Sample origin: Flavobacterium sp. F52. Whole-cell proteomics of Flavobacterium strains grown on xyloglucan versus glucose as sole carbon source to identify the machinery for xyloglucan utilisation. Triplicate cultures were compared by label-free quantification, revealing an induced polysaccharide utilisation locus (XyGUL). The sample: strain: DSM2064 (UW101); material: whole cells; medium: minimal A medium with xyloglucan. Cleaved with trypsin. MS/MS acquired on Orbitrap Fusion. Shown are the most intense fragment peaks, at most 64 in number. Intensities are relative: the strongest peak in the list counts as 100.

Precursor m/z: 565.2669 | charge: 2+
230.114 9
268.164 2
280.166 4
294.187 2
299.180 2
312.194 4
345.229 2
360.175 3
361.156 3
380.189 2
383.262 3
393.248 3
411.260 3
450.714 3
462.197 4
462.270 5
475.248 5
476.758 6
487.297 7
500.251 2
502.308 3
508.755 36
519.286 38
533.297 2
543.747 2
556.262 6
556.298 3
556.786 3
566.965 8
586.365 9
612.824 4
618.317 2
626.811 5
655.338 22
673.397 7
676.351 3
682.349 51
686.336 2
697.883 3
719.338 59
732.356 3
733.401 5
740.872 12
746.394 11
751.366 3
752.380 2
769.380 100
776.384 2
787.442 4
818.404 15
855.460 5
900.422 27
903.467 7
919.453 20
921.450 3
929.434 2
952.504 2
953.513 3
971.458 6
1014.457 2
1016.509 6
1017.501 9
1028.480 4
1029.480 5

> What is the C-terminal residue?
R (arginine).

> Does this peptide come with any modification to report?
The answer is no.

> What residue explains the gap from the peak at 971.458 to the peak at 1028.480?
That is a gap of 57.022, so it matches glycine (G) (residue mass 57.021).

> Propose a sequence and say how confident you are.
TGAMSYGSISR (0.99)

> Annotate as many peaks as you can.
462.270: y4, 519.286: y5, 682.349: y6, 769.380: y7, 900.422: y8, 450.714: y8++, 971.458: y9, 1028.480: y10, 230.114: b3, 361.156: b4, 751.366: y7-H2O, 556.262: precursor-H2O++, 1029.480: y10 isotope
Further peaks fit a co-eluting peptide: INDNSVAAGIR/2 at m/z 565.30, with 487.297: y5, 586.365: y6, 673.397: y7, 787.442: y8, 1016.509: y10